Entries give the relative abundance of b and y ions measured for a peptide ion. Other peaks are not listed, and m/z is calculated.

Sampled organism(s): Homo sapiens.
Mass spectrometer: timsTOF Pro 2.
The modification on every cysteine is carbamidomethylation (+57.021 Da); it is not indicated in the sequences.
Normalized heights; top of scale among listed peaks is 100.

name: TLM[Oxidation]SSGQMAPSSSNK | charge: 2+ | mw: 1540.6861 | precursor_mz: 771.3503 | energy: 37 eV
	362.174	95% [b3]
	536.238	96% [b5]
	619.305	65% [y6]
	690.342	70% [y7]
	852.359	57% [b8]
	923.396	100% [b9]
	949.441	82% [y9]
	1006.462	87% [y10]
	1180.526	22% [y12]

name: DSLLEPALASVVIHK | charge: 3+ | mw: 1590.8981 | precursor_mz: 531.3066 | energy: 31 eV
	397.256	27% [y3]
	496.324	66% [y4]
	517.821	81% [y10(2+)]
	558.277	50% [b5]
	582.343	100% [y11(2+)]
	595.393	66% [y5]
	655.330	80% [b6]
	682.425	51% [y6]
	695.427	72% [y13(2+)]
	753.462	57% [y7]
	866.546	61% [y8]
	937.583	55% [y9]
	1034.636	43% [y10]

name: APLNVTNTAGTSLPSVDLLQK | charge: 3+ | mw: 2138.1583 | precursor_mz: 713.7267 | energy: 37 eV
	388.255	35% [y3]
	396.224	39% [b4]
	450.263	54% [y8(2+)]
	495.293	90% [b5]
	501.340	37% [y4]
	596.340	16% [b6]
	616.366	27% [y5]
	710.383	20% [b7]
	715.398	22% [y14(2+)]
	715.435	32% [y6]
	772.420	31% [y15(2+)]
	802.467	32% [y7]
	811.431	33% [b8]
	882.468	32% [b9]
	899.520	100% [y8]
	939.489	12% [b10]
	1012.604	36% [y9]
	1040.537	11% [b11]
	1099.636	36% [y10]
	1127.569	20% [b12]
	1257.705	20% [y12]